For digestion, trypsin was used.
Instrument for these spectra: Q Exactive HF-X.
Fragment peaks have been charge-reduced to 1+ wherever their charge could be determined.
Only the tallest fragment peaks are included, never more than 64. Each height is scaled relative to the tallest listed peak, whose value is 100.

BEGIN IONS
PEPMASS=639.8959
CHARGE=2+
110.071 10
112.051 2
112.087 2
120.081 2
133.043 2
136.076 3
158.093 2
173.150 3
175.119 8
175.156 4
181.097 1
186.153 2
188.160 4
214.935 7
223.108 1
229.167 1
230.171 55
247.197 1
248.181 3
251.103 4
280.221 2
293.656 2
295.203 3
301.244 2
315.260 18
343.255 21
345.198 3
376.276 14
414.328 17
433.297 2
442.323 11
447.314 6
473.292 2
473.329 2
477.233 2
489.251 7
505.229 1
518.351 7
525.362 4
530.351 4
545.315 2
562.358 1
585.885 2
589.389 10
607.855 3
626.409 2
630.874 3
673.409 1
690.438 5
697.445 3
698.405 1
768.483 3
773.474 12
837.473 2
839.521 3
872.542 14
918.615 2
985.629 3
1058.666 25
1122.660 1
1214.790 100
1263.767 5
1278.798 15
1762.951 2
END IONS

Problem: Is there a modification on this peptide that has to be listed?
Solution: Yes, this peptide has a TMT 6/10/11-plex tag on the N-terminus, oxidation on M3 and a TMT 6/10/11-plex tag on K8.

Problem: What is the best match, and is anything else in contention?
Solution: [TMT6plex]-IVM[Oxidation]TAAAK[TMT6plex]
Confidence in the match: 99%
Runners-up: none found

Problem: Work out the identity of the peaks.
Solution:
  376.276 y1
  447.314 y2
  518.351 y3
  589.389 y4
  690.438 y5
  837.473 y6
  343.255 b1
  442.323 b2
  673.409 y5-NH3
  773.474 y6-CH4SO
  872.542 y7-CH4SO
  525.362 b3-CH4SO
  626.409 b4-CH4SO
  697.445 b5-CH4SO
  768.483 b6-CH4SO
  839.521 b7-CH4SO
  315.260 a1
  414.328 a2
  230.171 tag ion